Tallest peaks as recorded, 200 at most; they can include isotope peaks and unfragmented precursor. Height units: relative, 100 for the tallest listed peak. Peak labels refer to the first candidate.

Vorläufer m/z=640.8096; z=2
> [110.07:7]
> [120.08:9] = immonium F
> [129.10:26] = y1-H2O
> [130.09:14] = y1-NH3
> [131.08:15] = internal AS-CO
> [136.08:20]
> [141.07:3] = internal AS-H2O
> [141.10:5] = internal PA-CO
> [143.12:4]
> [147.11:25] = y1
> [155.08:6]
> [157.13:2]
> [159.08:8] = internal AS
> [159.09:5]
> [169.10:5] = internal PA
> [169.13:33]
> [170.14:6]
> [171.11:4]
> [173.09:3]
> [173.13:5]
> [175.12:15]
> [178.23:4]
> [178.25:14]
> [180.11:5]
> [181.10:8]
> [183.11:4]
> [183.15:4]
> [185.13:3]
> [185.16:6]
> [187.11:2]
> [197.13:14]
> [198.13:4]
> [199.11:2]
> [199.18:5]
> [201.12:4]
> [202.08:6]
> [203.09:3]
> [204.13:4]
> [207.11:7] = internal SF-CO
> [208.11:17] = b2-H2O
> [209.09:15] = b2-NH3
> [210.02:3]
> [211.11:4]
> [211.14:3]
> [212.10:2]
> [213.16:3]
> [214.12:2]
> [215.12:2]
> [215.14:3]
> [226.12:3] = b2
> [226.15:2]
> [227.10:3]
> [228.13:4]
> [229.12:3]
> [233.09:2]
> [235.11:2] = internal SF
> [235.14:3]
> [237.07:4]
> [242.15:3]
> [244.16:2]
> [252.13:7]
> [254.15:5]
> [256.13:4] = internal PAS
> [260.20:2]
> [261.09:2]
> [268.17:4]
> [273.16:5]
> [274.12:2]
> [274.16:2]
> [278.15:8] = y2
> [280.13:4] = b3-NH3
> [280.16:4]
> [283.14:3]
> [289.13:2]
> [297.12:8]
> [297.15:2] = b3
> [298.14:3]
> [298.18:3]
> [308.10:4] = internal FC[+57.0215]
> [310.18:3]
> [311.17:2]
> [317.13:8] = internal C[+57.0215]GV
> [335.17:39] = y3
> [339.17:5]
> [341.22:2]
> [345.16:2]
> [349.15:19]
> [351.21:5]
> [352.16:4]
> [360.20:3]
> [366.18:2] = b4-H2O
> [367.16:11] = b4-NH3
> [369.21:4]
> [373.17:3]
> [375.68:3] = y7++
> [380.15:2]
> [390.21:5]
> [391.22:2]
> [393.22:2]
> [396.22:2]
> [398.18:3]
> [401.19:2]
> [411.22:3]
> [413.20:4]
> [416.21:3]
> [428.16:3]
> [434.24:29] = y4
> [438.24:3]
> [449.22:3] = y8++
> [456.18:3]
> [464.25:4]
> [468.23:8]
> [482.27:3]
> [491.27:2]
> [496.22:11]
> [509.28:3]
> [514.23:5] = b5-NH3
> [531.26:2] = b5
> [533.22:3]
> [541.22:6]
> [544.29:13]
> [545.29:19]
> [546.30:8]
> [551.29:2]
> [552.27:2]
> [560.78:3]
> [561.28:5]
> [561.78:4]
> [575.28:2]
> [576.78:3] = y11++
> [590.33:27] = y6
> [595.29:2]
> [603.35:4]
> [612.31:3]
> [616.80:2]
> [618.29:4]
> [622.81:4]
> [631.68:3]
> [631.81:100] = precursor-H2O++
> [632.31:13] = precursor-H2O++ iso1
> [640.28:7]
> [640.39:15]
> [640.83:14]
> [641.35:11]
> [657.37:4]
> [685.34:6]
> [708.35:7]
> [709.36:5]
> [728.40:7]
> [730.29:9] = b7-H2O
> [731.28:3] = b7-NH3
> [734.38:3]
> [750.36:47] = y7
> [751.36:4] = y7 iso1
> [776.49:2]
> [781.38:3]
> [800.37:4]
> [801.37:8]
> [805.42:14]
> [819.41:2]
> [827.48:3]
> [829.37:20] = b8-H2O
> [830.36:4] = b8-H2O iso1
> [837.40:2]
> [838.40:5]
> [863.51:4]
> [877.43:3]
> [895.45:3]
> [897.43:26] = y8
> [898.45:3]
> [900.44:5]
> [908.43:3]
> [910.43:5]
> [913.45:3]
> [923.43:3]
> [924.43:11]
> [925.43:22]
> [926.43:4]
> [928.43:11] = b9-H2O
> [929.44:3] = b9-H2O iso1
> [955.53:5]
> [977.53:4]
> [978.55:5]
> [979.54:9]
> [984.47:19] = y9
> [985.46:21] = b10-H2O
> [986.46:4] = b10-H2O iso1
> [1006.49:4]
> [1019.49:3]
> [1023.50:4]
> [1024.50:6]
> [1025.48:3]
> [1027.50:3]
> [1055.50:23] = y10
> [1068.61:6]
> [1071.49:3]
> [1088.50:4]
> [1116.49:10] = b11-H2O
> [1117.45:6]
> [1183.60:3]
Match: QPASFC[+57.0215]GVVGMK
Reliability: confident, 99%
Modifications: carbamidomethylation on C6
Elemental formula: C55H89N15O16S2
Monoisotopic mass: 1279.6053 Da
Explained intensity: 45%

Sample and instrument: The origin of the sample is Moorella thermoacetica ATCC 39073. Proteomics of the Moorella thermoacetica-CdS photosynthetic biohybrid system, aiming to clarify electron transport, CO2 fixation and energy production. The sample: strain: ATCC 39073. Protein digestion was performed with trypsin. Instrument used: Orbitrap Fusion Lumos. Fragmentation used: HCD.